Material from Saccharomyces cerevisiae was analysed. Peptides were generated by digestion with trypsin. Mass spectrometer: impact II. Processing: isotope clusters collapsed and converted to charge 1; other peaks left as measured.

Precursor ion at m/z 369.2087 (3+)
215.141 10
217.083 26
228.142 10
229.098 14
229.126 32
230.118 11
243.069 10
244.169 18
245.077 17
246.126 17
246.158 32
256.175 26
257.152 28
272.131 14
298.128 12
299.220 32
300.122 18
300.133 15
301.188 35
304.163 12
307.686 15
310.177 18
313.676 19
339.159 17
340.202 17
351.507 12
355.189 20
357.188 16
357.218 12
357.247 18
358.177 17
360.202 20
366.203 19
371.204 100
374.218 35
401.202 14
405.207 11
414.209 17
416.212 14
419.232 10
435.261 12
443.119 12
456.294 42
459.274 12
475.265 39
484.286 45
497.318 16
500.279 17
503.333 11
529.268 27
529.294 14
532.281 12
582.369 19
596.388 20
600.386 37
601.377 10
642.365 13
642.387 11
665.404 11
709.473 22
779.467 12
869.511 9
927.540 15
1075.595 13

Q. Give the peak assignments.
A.
y2: 246.158
y3: 374.218
y4: 475.265
b2: 256.175
b3: 371.204
b4: 484.286
y2-NH3: 229.126
y3-NH3: 357.188
a4: 456.294

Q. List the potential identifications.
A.
#1 VRDLFTQAR: 0.99

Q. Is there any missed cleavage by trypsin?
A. 1; cleavage was missed after R2.